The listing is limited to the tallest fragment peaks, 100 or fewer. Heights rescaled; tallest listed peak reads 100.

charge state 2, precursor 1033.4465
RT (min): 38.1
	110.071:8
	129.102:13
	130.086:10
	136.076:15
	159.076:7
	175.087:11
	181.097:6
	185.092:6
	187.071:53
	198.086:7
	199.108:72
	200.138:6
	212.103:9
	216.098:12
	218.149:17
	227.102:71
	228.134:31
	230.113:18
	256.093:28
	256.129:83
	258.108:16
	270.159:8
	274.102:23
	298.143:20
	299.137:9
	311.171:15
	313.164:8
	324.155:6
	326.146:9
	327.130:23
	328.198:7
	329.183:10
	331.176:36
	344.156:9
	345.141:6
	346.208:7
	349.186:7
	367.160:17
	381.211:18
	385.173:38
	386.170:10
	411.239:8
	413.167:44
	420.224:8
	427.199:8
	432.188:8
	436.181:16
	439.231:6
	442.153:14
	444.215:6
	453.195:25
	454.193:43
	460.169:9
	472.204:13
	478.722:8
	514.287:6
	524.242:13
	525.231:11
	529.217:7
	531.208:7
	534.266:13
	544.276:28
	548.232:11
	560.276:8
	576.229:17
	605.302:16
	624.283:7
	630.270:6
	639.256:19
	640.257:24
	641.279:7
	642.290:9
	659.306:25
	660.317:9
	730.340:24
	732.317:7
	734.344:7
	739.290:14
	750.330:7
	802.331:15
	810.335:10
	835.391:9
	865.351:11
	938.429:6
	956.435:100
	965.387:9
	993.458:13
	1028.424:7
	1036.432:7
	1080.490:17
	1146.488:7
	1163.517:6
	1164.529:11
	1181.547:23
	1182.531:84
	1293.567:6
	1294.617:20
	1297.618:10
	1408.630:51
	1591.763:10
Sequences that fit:
  [Formyl]-VAGESADPEPEPEADYYAK: 90%
Monoisotopic mass: 2064.8800 Da; Error: -0.8 ppm; Matched intensity: 61%; Backbone bonds with an ion: 12 of 18; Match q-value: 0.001; Protein: Transforming growth factor beta-1 proprotein (Tgfb1, P04202); Residues: 88-106; Organism: Mus musculus; Neutral mass: 2064.878 Da
Peak annotations: y1-H2O = 129.102, y1-NH3 = 130.086, imm. Y = 136.076, internal SA = 159.076, b2-H2O = 181.097, internal GE = 187.071, b2 = 199.108, y2-H2O = 200.138, y2 = 218.149, internal PE = 227.102, a3 = 228.134, internal GES-H2O = 256.093, b3 = 256.129, internal AGE = 258.108, internal GES = 274.102, internal PEP = 324.155, internal AGES = 345.141, b4-H2O = 367.160, y3 = 381.211, b4 = 385.173, internal ADPE = 413.167, internal PEPE = 453.195, b5-H2O = 454.193, b5 = 472.204, b6-H2O = 525.231, y4 = 544.276, internal PEADY = 576.229, b7-H2O = 640.257, y5 = 659.306, y6 = 730.340, internal PEADYY = 739.290, y8-H2O = 938.429, y8 = 956.435, y10-H2O = 1164.529, y10 = 1182.531, y11-H2O = 1293.567, y12 = 1408.630

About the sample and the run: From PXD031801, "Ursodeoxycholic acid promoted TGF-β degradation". This one is from Mus musculus. Conditions of this sample: strain: HEK293T; material: immunoprecipitate from cells. Digestion enzyme: trypsin. Instrument: Orbitrap Fusion Lumos; fragmentation: HCD.